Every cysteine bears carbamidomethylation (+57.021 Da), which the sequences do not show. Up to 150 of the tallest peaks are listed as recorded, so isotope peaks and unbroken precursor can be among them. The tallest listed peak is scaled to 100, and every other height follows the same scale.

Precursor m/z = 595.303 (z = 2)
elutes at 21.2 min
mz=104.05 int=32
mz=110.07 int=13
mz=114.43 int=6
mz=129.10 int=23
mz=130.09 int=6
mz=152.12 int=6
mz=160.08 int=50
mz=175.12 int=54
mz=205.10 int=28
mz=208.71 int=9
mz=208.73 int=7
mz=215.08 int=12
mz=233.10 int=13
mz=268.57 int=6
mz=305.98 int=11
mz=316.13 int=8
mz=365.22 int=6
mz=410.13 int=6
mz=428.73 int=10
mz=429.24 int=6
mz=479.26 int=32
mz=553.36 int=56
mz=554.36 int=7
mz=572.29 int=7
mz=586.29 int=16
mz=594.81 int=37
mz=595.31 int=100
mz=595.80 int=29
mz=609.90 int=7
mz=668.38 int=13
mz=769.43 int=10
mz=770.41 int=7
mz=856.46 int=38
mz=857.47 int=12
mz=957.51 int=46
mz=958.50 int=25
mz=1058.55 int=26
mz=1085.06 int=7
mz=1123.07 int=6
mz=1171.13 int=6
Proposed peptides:
* MTTSTDHLKR - 0.99
PTMs: none | Theoretical neutral mass: 1188.5921 Da | Intensity explained: 54% | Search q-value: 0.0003 | Taxon: Homo sapiens
Identified fragments: 175.12 = y1, 553.36 = y4, 668.38 = y5, 769.43 = y6, 856.46 = y7, 428.73 = y7 2+, 957.51 = y8, 479.26 = y8 2+, 1058.55 = y9, 233.10 = b2, 215.08 = b2-H2O, 316.13 = b3-H2O, 205.10 = a2, 586.29 = prec-H2O 2+, 104.05 = M immonium, 110.07 = H immonium, 429.24 = y7 2+ M+1, 554.36 = y4 M+1, 857.47 = y7 M+1

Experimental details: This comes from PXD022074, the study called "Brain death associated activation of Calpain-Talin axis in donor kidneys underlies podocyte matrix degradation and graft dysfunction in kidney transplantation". The sample was taken from Homo sapiens. Sample conditions: run type: fraction series; material: kidney cortex biopsy, pooled; fraction: gel slice 04. Peptides were generated by digestion with trypsin. The spectra were recorded on Q Exactive HF.